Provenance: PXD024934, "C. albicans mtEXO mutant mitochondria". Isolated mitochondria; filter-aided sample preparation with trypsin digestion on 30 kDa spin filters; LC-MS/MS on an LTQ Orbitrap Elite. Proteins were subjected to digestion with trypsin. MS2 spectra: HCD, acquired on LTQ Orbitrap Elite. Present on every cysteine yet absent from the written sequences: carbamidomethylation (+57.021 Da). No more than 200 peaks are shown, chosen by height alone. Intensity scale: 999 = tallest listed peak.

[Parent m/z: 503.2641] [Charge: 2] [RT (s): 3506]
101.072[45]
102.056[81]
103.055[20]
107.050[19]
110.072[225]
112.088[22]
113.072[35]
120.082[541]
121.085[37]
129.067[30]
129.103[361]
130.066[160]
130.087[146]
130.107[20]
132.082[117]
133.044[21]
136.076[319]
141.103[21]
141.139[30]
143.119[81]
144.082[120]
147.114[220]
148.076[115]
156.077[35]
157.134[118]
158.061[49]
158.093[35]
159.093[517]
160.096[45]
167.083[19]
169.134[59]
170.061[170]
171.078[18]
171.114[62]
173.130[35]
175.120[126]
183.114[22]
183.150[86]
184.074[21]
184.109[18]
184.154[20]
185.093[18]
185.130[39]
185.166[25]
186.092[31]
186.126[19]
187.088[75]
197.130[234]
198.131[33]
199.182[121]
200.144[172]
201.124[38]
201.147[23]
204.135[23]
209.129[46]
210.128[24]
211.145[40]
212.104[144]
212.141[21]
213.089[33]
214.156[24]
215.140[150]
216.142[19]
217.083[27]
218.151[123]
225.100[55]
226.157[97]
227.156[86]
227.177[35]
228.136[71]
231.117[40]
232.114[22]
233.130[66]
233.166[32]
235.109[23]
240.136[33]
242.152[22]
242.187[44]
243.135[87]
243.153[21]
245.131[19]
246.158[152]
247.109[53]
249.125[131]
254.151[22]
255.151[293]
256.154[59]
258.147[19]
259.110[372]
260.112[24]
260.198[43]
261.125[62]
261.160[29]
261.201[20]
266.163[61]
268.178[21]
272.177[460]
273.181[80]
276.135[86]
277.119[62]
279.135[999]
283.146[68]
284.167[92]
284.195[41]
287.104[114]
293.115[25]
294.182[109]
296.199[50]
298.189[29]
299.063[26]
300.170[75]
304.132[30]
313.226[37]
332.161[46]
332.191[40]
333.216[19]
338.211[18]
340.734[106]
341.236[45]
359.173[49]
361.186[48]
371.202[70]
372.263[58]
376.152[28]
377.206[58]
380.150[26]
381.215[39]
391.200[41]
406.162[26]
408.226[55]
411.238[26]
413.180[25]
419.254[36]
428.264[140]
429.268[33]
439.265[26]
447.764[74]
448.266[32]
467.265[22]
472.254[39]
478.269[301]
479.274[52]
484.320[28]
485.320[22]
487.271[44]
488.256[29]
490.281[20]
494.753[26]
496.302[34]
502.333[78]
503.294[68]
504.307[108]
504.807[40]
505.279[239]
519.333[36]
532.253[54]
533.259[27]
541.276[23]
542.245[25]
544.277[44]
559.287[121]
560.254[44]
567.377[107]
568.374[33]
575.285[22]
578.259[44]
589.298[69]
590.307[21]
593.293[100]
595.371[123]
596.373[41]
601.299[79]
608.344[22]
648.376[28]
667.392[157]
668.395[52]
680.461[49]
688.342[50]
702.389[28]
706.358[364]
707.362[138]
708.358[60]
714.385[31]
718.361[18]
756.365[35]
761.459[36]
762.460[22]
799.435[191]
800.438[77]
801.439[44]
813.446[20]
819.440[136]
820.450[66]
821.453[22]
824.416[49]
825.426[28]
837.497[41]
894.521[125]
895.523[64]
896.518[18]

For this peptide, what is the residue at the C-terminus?
K, lysine.

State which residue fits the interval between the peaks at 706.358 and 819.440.
For a gap of 113.082, the match is leucine or isoleucine (L/I), with residue mass 113.084.

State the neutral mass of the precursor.
Take the m/z, subtract 1.00728, multiply what remains by 2, and you get 1004.514 Da.

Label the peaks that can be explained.
147.114: y1 +K, 371.202: y3 +SH, 472.254: y4 +T, 559.287: y5 +S, 706.358: y6 +F, 819.440: y7 +L, 300.170: b2 +WL, 129.103: y1-H2O, 130.087: y1-NH3, 266.163: y2-H2O, 541.276: y5-H2O, 688.342: y6-H2O, 272.177: a2, 419.254: a3, 494.753: precursor-NH3++, 413.180: int(STSH), 110.072: imm(H), 120.082: imm(F), 159.093: imm(W), 121.085: imm(F) isotope, 130.107: y1-H2O isotope, 160.096: imm(W) isotope, 273.181: a2 isotope, 707.362: y6 isotope, 820.450: y7 isotope, 821.453: y7 2nd isotope

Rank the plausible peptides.
WLFSTSHK (0.99)

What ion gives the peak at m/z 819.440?
m/z 819.440 is assigned as y7, that is, the last 7 residues (LFSTSHK), charge 1+.

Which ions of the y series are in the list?
y1, y3, y4, y5, y6 and y7.

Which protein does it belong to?
Cytochrome c oxidase subunit 1 (COX1, P0C8K9), residues 7 to 14.